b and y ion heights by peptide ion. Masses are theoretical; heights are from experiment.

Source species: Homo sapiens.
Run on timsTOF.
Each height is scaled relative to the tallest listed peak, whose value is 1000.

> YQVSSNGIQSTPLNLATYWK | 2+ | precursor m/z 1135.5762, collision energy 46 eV
• {292.129, 189} = b2+
• {333.192, 1000} = y2+
• {391.198, 613} = b3+
• {478.230, 847} = b4+
• {496.255, 225} = y3+
• {565.262, 522} = b5+
• {597.303, 333} = y4+
• {668.340, 369} = y5+
• {679.305, 541} = b6+
• {781.424, 351} = y6+
• {849.410, 369} = b8+
• {895.467, 658} = y7+
• {977.469, 279} = b9+
• {1064.501, 243} = b10+
• {1105.604, 919} = y9+
• {1165.548, 450} = b11+
• {1206.652, 946} = y10+
• {1293.684, 306} = y11+
• {1421.742, 469} = y12+
• {1591.848, 441} = y14+
• {1602.812, 387} = b15+

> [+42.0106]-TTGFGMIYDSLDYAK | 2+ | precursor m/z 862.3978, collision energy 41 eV
• {245.113, 211} = b2+
• {302.135, 779} = b3+
• {381.213, 643} = y3+
• {449.203, 884} = b4+
• {496.240, 392} = y4+
• {506.225, 1000} = b5+
• {609.324, 176} = y5+
• {637.265, 538} = b6+
• {696.356, 538} = y6+
• {750.349, 206} = b7+
• {811.383, 593} = y7+
• {974.447, 598} = y8+
• {1087.531, 764} = y9+
• {1218.571, 196} = y10+
• {1275.593, 482} = y11+
• {1422.661, 256} = y12+
• {1479.682, 141} = y13+
• {1506.646, 126} = b13+

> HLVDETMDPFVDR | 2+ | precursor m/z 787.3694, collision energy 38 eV
• {251.150, 580} = b2+
• {350.219, 233} = b3+
• {389.214, 500} = y3+
• {465.246, 380} = b4+
• {594.288, 626} = b5+
• {633.336, 773} = y5+
• {695.336, 387} = b6+
• {748.362, 233} = y6+
• {826.376, 367} = b7+
• {879.403, 473} = y7+
• {941.403, 1000} = b8+
• {980.451, 280} = y8+
• {1109.493, 400} = y9+
• {1224.520, 353} = y10+
• {1323.589, 740} = y11+
• {1399.620, 480} = b12+
• {1436.673, 180} = y12+

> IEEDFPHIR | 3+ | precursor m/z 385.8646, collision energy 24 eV
• {261.661, 431} = y4++
• {335.195, 325} = y5++
• {425.262, 305} = y3+
• {457.230, 701} = y7++
• {487.203, 431} = b4+
• {522.315, 1000} = y4+
• {669.383, 675} = y5+
• {784.410, 508} = y6+
• {913.453, 300} = y7+

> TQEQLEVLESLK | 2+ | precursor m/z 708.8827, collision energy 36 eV
• {230.114, 865} = b2+
• {260.197, 744} = y2+
• {359.156, 699} = b3+
• {476.271, 686} = y4+
• {487.215, 417} = b4+
• {589.356, 289} = y5+
• {600.299, 385} = b5+
• {688.424, 327} = y6+
• {729.341, 776} = b6+
• {817.467, 724} = y7+
• {828.410, 455} = b7+
• {930.551, 1000} = y8+
• {1058.609, 583} = y9+
• {1157.568, 423} = b10+
• {1187.652, 468} = y10+

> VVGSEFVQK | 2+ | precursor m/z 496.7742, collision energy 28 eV
• {199.144, 36} = b2+
• {275.171, 73} = y2+
• {343.198, 38} = b4+
• {374.240, 37} = y3+
• {472.240, 19} = b5+
• {521.308, 68} = y4+
• {619.309, 62} = b6+
• {650.351, 51} = y5+
• {718.377, 14} = b7+
• {737.383, 79} = y6+
• {794.404, 1000} = y7+
• {846.436, 43} = b8+
• {893.473, 298} = y8+

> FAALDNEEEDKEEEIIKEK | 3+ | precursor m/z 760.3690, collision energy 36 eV
• {219.113, 506} = b2+
• {290.150, 641} = b3+
• {403.234, 417} = b4+
• {404.250, 1000} = y3+
• {517.334, 596} = y4+
• {573.324, 686} = y9++
• {696.302, 853} = b12++
• {759.880, 897} = y12++
• {761.346, 776} = b7+
• {881.423, 468} = y14++
• {890.389, 487} = b8+
• {938.937, 692} = y15++
• {995.479, 590} = y16++
• {1019.432, 199} = b9+
• {1030.997, 628} = y17++
• {1066.516, 417} = y18++
• {1066.997, 378} = b18++

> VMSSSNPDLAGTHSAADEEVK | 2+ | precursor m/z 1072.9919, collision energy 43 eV
• {504.266, 1000} = y4+
• {606.255, 593} = b6+
• {848.400, 289} = y8+
• {1002.456, 467} = b10+
• {1059.478, 519} = b11+
• {1086.506, 355} = y10+
• {1143.528, 304} = y11+

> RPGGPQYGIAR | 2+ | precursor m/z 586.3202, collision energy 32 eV
• {254.161, 551} = b2+
• {368.204, 912} = b4+
• {416.262, 676} = y4+
• {465.257, 302} = b5+
• {579.325, 412} = y5+
• {593.315, 735} = b6+
• {707.383, 213} = y6+
• {756.379, 794} = b7+
• {804.436, 287} = y7+
• {813.400, 1000} = b8+
• {861.458, 323} = y8+
• {918.479, 493} = y9+
• {926.484, 360} = b9+
• {997.521, 397} = b10+
• {1015.532, 478} = y10+

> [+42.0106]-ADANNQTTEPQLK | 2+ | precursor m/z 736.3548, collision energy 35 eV
• {229.082, 395} = b2+
• {300.119, 490} = b3+
• {414.162, 1000} = b4+
• {485.308, 1000} = y4+
• {528.205, 925} = b5+
• {614.351, 497} = y5+
• {656.263, 381} = b6+
• {715.398, 660} = y6+
• {757.311, 401} = b7+
• {816.446, 306} = y7+
• {944.505, 660} = y8+
• {1058.548, 306} = y9+
• {1172.591, 170} = y10+